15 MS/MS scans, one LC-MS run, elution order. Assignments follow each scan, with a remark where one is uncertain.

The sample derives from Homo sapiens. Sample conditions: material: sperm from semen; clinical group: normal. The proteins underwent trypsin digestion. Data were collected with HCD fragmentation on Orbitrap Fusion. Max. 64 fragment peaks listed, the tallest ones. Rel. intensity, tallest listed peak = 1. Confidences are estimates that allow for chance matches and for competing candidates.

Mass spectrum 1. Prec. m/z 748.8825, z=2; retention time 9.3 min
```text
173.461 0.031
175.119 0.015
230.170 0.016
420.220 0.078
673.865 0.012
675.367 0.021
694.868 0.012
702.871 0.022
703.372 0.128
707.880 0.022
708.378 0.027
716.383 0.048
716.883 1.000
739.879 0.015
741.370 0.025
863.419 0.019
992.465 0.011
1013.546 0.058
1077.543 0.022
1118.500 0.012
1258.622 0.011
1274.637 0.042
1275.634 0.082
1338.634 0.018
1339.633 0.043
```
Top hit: M[Oxidation]K[TMT6plex]ELSQDSTGR - 90%
Modified residues: oxidation on M1 and a TMT 6/10/11-plex tag on K2
Mass error: +0.1 ppm
Peak identities:
mz,ion
175.12,y1
420.22,y4
863.42,y8
992.47,y9
675.37,y10++
1077.54,b7
1013.55,b7-CH4SO
716.88,precursor-CH4SO++
739.88,precursor-H2O++
230.17,whole tag

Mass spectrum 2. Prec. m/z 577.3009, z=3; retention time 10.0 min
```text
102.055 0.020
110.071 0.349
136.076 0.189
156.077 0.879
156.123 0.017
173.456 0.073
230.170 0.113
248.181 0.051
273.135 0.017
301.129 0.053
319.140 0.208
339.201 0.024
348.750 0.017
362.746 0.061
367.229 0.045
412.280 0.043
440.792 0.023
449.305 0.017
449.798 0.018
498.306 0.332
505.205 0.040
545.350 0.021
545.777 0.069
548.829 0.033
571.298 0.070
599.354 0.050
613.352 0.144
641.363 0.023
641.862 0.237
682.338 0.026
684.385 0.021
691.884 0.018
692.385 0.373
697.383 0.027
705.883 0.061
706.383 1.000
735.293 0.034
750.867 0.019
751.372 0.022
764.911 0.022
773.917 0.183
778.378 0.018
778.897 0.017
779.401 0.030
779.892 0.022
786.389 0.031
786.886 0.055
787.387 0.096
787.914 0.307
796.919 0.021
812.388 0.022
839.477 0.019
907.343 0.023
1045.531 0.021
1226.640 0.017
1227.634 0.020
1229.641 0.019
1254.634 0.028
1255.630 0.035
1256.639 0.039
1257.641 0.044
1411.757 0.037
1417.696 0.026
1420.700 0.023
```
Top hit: [TMT6plex]-HK[TMT6plex]VGDTEGEYH - 99%
Modified residues: a TMT 6/10/11-plex tag on the N-terminus and a TMT 6/10/11-plex tag on K2
Mass error: -1.6 ppm
Peak identities:
mz,ion
156.08,y1
319.14,y2
505.21,y4
735.29,y6
907.34,y8
682.34,y10++
367.23,b1
362.75,b2++
412.28,b3++
440.79,b4++
498.31,b5++
548.83,b6++
613.35,b7++
641.86,b8++
1411.76,b9
706.38,b9++
787.91,b10++
301.13,y2-H2O
697.38,b9-H2O++
779.40,b10-NH3++
571.30,precursor-H2O+++
102.06,imm. E
110.07,imm. H
136.08,imm. Y
230.17,whole tag

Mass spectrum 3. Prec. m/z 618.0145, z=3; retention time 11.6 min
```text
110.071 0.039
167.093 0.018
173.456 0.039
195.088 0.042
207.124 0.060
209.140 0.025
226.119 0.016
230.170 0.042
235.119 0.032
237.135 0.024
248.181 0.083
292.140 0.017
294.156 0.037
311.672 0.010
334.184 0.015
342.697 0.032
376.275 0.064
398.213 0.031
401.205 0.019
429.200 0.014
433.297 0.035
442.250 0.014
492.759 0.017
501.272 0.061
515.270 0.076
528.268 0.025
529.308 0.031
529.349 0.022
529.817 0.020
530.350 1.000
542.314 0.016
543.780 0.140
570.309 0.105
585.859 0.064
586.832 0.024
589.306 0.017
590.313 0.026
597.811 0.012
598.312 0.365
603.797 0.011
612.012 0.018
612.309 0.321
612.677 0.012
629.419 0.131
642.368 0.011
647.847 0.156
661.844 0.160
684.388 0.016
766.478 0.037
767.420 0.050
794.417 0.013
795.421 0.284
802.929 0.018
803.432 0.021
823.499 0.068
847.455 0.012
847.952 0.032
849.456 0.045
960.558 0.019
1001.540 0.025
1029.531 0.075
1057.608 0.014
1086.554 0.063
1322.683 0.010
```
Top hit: [TMT6plex]-Q[Ammonia-loss]TQPQPHGHVPGK[TMT6plex] - 35%; or [TMT6plex]-QTQPQ[Ammonia-loss]PHGHVPGK[TMT6plex] - 25%; or [TMT6plex]-QTQ[Ammonia-loss]PQPHGHVPGK[TMT6plex] - 10%
Same sequence; the site is what is uncertain.
Peak identities, taking the likeliest candidate:
mz,ion
376.28,y1
433.30,y2
530.35,y3
629.42,y4
766.48,y5
823.50,y6
960.56,y7
1057.61,y8
529.31,y8++
442.25,b2
570.31,b3
795.42,b5
1029.53,b7
515.27,b7++
1086.55,b8
543.78,b8++
612.31,b9++
1322.68,b10
661.84,b10++
603.80,b9-NH3++
542.31,a3
767.42,a5
1001.54,a7
612.01,precursor-H2O+++
167.09,HG-CO internal
195.09,HG internal
207.12,PH-CO internal
209.14,HV-CO internal
226.12,QP internal
235.12,PH internal
237.14,HV internal
292.14,PHG internal
294.16,GHV internal
429.20,PHGH internal
528.27,PHGHV internal
110.07,imm. H
230.17,whole tag

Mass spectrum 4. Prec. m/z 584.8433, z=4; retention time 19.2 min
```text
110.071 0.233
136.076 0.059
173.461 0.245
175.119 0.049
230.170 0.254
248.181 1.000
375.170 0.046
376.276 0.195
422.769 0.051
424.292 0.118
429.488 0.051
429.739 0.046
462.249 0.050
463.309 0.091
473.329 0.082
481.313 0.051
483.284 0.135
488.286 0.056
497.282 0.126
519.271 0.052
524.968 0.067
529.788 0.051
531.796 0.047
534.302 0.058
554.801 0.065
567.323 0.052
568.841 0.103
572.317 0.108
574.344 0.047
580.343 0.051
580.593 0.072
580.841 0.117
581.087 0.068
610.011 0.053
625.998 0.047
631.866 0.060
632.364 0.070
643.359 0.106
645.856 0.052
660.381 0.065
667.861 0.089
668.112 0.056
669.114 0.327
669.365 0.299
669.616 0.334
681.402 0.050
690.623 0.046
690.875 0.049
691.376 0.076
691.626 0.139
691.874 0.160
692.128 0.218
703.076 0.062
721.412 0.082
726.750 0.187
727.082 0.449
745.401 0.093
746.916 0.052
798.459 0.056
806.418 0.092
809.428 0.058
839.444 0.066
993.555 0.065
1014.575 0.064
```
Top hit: [TMT6plex]-QK[TMT6plex]EMVWN[Deamidated]NNK[TMT6plex]K[TMT6plex] - 60%; or [TMT6plex]-QK[TMT6plex]EMVWNN[Deamidated]NK[TMT6plex]K[TMT6plex] - 10%
Same sequence; the site is what is uncertain.
Peak identities, taking the likeliest candidate:
mz,ion
376.28,y1
424.29,y3++
481.31,y4++
631.87,y6++
681.40,y7++
746.92,y8++
660.38,y10+++
422.77,b3++
488.29,b4++
745.40,b8++
580.34,precursor-H2O++++
580.59,precursor-NH3++++
230.17,whole tag
580.84,precursor-NH3++++ M+1
632.36,y6++ M+1

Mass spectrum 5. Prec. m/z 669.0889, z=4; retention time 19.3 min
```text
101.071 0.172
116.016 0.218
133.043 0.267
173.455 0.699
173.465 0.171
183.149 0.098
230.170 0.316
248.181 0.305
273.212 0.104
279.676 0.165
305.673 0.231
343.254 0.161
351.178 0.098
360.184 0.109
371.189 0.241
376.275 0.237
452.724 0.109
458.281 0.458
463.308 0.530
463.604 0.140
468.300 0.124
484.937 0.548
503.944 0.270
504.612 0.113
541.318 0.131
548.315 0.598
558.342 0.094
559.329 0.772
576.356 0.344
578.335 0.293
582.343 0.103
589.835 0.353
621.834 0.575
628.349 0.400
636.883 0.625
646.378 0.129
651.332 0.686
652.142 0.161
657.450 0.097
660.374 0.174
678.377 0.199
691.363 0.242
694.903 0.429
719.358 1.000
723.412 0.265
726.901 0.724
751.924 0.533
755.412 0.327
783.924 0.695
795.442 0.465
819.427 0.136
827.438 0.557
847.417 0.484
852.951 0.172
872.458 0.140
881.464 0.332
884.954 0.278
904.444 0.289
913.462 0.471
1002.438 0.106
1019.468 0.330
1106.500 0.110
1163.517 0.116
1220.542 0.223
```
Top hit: [TMT6plex]-IDTC[Carbamidomethyl]QGDSGGPLM[Oxidation]C[Carbamidomethyl]K[TMT6plex]DSK[TMT6plex] as its M+1 isotope - 99%
Modified residues: a TMT 6/10/11-plex tag on the N-terminus, carbamidomethylation on C4, oxidation on M13, carbamidomethylation on C14, a TMT 6/10/11-plex tag on K15 and a TMT 6/10/11-plex tag on K18
Peak identities:
mz,ion
376.28,y1
463.31,y2
578.34,y3
468.30,y4++
548.32,y5++
621.83,y6++
678.38,y7++
726.90,y8++
484.94,y8+++
755.41,y9++
503.94,y9+++
783.92,y10++
827.44,y11++
884.95,y12++
913.46,y13++
343.25,b1
458.28,b2
559.33,b3
719.36,b4
847.42,b5
904.44,b6
1019.47,b7
1106.50,b8
1163.52,b9
1220.54,b10
589.84,y6-CH4SO++
646.38,y7-CH4SO++
694.90,y8-CH4SO++
723.41,y9-CH4SO++
751.92,y10-CH4SO++
795.44,y11-CH4SO++
852.95,y12-CH4SO++
881.46,y13-CH4SO++
541.32,b3-H2O
1002.44,b7-NH3
691.36,a4
819.43,a5
101.07,imm. Q
133.04,imm. C(cam)
230.17,whole tag

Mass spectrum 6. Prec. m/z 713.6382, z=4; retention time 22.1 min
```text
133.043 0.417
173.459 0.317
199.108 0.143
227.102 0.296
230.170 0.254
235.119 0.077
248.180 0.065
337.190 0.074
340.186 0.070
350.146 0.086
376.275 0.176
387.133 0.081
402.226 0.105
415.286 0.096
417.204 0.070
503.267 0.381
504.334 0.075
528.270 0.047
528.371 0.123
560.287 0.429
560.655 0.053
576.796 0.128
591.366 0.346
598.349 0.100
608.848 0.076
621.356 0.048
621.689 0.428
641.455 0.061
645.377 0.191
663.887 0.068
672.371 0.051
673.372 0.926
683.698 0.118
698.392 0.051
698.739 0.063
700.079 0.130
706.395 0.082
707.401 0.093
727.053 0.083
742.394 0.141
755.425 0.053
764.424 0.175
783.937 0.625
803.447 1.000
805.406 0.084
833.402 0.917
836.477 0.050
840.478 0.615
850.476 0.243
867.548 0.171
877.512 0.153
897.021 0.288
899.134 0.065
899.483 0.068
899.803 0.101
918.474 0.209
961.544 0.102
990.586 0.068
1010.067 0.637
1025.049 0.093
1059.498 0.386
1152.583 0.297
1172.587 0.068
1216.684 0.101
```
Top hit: [TMT6plex]-ASN[Deamidated]GLC[Carbamidomethyl]PEILGK[TMT6plex]PHDPDSQK[TMT6plex] - 95%
Modified residues: a TMT 6/10/11-plex tag on the N-terminus, deamidation on N3, carbamidomethylation on C6, a TMT 6/10/11-plex tag on K12 and a TMT 6/10/11-plex tag on K20
Mass error: +2.9 ppm
Peak identities:
mz,ion
376.28,y1
504.33,y2
591.37,y3
706.40,y4
803.45,y5
402.23,y5++
918.47,y6
528.27,y7++
1152.58,y8
576.80,y8++
755.43,y9++
783.94,y10++
840.48,y11++
560.66,y11+++
897.02,y12++
598.35,y12+++
961.54,y13++
1010.07,y14++
727.05,y15+++
503.27,b3
560.29,b4
673.37,b5
833.40,b6
1059.50,b8
1172.59,b9
850.48,b12++
1025.05,b15++
683.70,b15+++
645.38,a5
805.41,a6
199.11,PE-CO internal
227.10,PE internal
235.12,PH internal
340.19,PEI internal
350.15,PHD internal
387.13,C[Carbamidomethyl]PE internal
415.29,GK[TMT6plex] internal
528.37,LGK[TMT6plex] internal
641.46,ILGK[TMT6plex] internal
707.40,K[TMT6plex]PHD internal
867.55,PEILGK[TMT6plex] internal
133.04,imm. C(cam)
230.17,whole tag

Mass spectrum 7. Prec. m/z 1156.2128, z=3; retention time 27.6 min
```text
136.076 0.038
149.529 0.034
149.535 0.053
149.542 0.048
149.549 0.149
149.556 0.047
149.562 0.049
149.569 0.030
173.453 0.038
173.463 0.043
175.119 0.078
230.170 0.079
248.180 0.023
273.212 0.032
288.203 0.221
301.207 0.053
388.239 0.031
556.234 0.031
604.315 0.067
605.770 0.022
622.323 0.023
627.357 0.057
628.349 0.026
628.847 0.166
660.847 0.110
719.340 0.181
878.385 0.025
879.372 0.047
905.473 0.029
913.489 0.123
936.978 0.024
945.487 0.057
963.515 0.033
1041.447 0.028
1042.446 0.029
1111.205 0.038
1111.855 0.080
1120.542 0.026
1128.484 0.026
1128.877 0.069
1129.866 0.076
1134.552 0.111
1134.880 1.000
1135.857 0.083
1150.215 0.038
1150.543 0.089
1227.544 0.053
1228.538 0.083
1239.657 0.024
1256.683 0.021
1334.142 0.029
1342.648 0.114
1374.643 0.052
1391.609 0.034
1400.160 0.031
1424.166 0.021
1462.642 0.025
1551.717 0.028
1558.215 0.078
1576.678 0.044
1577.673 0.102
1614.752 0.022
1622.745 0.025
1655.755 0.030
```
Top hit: [TMT6plex]-ASSEN[Deamidated]C[Carbamidomethyl]YSVYADQVNIDYLM[Oxidation]NRPQNLR - 98%
Modified residues: a TMT 6/10/11-plex tag on the N-terminus, deamidation on N5, carbamidomethylation on C6 and oxidation on M20
Mass error: +1.0 ppm
Peak identities:
mz,ion
175.12,y1
288.20,y2
627.36,y5
660.85,y10++
945.49,y15++
1374.64,y22++
301.21,b1
388.24,b2
604.32,b4
719.34,b5
879.37,b6
1042.45,b7
1228.54,b9
1391.61,b10
1462.64,b11
1577.67,b12
1256.68,y10-CH4SO
628.85,y10-CH4SO++
913.49,y15-CH4SO++
936.98,y15-NH3++
1342.65,y22-CH4SO++
273.21,a1
1134.88,precursor-CH4SO+++
1150.22,precursor-H2O+++
1150.54,precursor-NH3+++
136.08,imm. Y
230.17,whole tag

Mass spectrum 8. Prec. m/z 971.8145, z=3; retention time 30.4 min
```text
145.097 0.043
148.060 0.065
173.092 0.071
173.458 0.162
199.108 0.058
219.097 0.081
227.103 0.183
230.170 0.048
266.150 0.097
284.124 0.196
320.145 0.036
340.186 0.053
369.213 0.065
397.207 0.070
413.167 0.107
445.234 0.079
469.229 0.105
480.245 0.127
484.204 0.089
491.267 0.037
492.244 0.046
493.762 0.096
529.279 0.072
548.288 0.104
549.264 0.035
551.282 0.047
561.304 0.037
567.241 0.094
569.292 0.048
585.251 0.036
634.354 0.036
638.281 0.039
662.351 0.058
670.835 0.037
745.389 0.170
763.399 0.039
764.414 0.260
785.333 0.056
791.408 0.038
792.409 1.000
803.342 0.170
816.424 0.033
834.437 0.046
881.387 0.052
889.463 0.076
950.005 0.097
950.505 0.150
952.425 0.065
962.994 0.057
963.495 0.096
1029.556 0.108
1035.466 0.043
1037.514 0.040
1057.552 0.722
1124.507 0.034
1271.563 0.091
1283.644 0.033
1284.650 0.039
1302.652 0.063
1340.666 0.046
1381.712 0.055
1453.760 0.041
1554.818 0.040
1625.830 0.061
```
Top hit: [TMT6plex]-SSSGPFPPAPEGLTAPEIEPEGESTAE as its M+1 isotope - 90%
Modified residues: a TMT 6/10/11-plex tag on the N-terminus
Peak identities:
mz,ion
148.06,y1
219.10,y2
320.15,y3
491.27,b3
548.29,b4
792.41,b6
889.46,b7
1057.55,b9
1283.64,b11
1340.67,b12
1453.76,b13
1625.83,b15
764.41,a6
1029.56,a9
266.15,PPA internal
284.12,PEG internal
340.19,PEI internal
397.21,PEGL internal
413.17,EPEG internal
469.23,PEIE internal
492.24,PPAPE internal
549.26,PPAPEG internal
569.29,PEGLTA internal
230.17,whole tag
1284.65,b11 M+1

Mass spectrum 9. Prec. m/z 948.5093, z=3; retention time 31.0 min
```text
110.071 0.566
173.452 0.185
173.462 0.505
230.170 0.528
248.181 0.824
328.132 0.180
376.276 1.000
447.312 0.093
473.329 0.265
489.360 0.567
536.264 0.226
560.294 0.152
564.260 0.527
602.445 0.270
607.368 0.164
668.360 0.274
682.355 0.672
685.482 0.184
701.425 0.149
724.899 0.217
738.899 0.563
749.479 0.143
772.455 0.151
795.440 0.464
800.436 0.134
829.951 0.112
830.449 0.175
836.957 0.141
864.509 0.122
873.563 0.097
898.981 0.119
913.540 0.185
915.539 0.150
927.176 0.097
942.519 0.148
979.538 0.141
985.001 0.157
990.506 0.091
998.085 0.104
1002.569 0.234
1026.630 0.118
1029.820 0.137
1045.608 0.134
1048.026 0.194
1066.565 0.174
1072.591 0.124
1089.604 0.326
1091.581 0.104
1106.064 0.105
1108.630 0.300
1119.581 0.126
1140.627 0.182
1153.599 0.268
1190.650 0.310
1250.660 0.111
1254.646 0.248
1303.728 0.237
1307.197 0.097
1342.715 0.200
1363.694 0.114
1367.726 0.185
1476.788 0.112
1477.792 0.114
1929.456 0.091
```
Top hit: [TMT6plex]-C[Carbamidomethyl]IAVHPTQ[Ammonia-loss]PFILTSSDDM[Oxidation]LIK[TMT6plex] - 65%
Peak identities:
mz,ion
376.28,y1
489.36,y2
602.45,y3
749.48,y4
864.51,y5
979.54,y6
1066.57,y7
1153.60,y8
1254.65,y9
1367.73,y10
1119.58,b8
560.29,b8++
1363.69,b10
682.36,b10++
1476.79,b11
738.90,b11++
795.44,b12++
990.51,b16++
1048.03,b17++
685.48,y4-CH4SO
915.54,y6-CH4SO
1002.57,y7-CH4SO
1089.60,y8-CH4SO
1190.65,y9-CH4SO
1303.73,y10-CH4SO
836.96,b13-H2O++
1091.58,a8
927.18,precursor-CH4SO+++
110.07,imm. H
230.17,whole tag
1477.79,b11 M+1

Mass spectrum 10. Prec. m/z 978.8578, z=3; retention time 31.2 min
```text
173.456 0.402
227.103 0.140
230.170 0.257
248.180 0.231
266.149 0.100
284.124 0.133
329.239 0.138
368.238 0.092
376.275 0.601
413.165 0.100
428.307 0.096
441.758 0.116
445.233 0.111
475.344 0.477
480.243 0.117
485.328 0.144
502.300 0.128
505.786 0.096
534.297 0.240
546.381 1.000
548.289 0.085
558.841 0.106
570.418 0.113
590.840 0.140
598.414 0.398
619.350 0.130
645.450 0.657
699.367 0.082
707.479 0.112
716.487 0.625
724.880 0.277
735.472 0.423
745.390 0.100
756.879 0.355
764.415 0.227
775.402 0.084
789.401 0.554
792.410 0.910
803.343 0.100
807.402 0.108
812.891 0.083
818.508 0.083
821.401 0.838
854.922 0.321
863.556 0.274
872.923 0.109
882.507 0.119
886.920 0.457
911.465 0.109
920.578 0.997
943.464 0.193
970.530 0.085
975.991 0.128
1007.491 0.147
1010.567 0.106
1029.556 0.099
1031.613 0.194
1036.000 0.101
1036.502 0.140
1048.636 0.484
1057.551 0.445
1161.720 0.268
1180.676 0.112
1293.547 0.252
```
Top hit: [TMT6plex]-VVGIHM[Oxidation]QGLGC[Carbamidomethyl]DEMLQGFAVAVK[TMT6plex] as its M+1 isotope - 99%
Modified residues: a TMT 6/10/11-plex tag on the N-terminus, oxidation on M6, carbamidomethylation on C11 and a TMT 6/10/11-plex tag on K23
Peak identities:
mz,ion
376.28,y1
475.34,y2
546.38,y3
645.45,y4
716.49,y5
863.56,y6
920.58,y7
1048.64,y8
1161.72,y9
329.24,b1
428.31,b2
485.33,b3
598.41,b4
735.47,b5
368.24,b5++
882.51,b6
441.76,b6++
1010.57,b7
505.79,b7++
534.30,b8++
1180.68,b9
590.84,b9++
619.35,b10++
699.37,b11++
756.88,b12++
821.40,b13++
886.92,b14++
943.46,b15++
1007.49,b16++
1036.00,b17++
1031.61,y8-NH3
818.51,b6-CH4SO
812.89,b13-NH3++
570.42,a4
707.48,a5
230.17,whole tag
1036.50,b17++ M+1

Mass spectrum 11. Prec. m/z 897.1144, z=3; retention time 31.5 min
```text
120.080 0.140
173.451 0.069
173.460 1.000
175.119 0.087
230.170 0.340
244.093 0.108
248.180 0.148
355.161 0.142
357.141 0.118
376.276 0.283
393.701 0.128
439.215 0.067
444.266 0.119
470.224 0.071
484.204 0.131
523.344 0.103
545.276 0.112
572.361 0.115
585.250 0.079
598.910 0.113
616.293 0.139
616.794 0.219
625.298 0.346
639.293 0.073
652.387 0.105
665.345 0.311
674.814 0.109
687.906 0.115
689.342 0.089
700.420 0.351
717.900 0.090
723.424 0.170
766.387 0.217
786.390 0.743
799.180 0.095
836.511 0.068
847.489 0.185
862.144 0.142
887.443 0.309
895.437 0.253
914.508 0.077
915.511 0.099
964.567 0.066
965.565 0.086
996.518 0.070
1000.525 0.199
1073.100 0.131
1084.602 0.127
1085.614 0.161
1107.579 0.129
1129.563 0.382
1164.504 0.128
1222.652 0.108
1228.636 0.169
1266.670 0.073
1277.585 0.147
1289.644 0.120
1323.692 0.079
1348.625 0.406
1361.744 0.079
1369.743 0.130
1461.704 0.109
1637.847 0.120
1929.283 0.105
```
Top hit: [TMT6plex]-YNSATEGN[Ammonia-loss]DIALVEITPPISC[Carbamidomethyl]GR - 70%
Peak identities:
mz,ion
175.12,y1
689.34,y6
786.39,y7
393.70,y7++
887.44,y8
1000.53,y9
1129.56,y10
1228.64,y11
665.35,b4
766.39,b5
895.44,b6
1164.50,b9
1277.59,b10
1348.63,b11
1461.70,b12
230.17,whole tag

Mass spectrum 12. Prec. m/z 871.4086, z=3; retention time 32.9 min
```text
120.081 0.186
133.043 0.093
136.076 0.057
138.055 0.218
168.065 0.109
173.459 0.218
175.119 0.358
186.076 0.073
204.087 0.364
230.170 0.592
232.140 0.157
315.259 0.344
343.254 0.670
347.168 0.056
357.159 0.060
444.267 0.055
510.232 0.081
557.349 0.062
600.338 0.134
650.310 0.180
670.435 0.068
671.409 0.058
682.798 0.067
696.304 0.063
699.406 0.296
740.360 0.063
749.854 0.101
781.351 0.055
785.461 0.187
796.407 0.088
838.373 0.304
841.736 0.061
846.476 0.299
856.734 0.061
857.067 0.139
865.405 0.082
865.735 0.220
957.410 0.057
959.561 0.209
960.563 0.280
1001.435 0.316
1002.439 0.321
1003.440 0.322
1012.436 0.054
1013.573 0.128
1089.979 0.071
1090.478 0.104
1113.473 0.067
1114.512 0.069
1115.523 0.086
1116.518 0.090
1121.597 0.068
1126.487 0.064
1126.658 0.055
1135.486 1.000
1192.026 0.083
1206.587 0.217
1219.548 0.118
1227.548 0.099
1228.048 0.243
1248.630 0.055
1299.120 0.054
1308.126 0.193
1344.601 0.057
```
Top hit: no peptide assigned

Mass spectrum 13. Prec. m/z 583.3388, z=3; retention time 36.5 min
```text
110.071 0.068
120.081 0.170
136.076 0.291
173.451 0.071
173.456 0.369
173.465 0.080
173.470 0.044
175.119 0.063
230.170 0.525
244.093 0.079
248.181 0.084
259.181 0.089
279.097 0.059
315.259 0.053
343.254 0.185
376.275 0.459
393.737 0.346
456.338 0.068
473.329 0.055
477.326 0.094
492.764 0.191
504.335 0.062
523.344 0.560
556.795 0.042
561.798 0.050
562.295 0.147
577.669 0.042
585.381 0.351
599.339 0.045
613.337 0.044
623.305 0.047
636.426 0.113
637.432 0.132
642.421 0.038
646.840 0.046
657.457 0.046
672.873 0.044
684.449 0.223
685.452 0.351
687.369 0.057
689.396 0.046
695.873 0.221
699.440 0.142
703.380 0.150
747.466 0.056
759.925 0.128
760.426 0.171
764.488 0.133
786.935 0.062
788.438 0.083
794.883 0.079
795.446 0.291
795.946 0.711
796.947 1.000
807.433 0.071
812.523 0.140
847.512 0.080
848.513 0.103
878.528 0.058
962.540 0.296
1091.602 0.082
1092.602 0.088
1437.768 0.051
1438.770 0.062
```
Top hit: [TMT6plex]-LLEVYDQLFK[TMT6plex], carrying a sodium ion in place of a proton (+21.982 Da) at an undetermined site - 90%
Peak identities:
mz,ion
376.28,y1
523.34,y2
636.43,y3
764.49,y4
646.84,y8++
703.38,y9++
343.25,b1
456.34,b2
585.38,b3
684.45,b4
847.51,b5
747.47,y4-NH3
315.26,a1
577.67,precursor-NH3+++
120.08,imm. F
136.08,imm. Y
230.17,whole tag

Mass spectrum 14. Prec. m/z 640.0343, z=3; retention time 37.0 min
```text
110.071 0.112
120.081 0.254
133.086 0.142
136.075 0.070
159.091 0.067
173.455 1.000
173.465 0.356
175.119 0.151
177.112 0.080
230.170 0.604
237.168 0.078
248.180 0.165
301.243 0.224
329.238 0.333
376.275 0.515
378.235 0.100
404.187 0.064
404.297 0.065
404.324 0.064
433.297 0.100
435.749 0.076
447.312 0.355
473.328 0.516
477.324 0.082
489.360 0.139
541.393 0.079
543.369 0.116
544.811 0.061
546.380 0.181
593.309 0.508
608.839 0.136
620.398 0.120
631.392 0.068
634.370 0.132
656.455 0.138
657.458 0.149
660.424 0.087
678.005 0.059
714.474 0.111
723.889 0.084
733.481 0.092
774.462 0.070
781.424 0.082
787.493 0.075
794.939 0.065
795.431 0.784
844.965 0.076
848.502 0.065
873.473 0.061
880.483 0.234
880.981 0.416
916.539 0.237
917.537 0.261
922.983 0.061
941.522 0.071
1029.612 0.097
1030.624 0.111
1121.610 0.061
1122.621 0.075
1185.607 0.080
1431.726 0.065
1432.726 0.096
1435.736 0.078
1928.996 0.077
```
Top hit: [TMT6plex]-VPQFSFLDIFPK[TMT6plex] plus a sodium ion in place of a proton (+21.982 Da), site not determined - 90%
Peak identities:
mz,ion
376.28,y1
473.33,y2
237.17,y2++
620.40,y3
733.48,y4
435.75,y5++
795.43,y11++
329.24,b1
1185.61,b8
301.24,a1
120.08,imm. F
230.17,whole tag

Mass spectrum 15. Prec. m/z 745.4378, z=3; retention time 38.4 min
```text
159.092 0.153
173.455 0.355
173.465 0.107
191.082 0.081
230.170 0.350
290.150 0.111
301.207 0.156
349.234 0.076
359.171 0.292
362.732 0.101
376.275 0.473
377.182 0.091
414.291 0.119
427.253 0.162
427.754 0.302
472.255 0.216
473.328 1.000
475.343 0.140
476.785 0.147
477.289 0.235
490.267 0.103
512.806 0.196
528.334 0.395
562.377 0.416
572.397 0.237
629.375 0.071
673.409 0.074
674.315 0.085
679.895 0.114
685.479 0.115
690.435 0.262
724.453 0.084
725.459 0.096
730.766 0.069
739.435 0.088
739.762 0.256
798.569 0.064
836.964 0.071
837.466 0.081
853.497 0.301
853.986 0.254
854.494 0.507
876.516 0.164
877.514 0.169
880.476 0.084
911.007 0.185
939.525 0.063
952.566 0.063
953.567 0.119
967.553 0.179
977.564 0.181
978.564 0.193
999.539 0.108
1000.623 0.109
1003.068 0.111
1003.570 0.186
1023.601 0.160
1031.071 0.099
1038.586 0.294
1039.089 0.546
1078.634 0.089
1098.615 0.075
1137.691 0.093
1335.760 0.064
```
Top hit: unidentified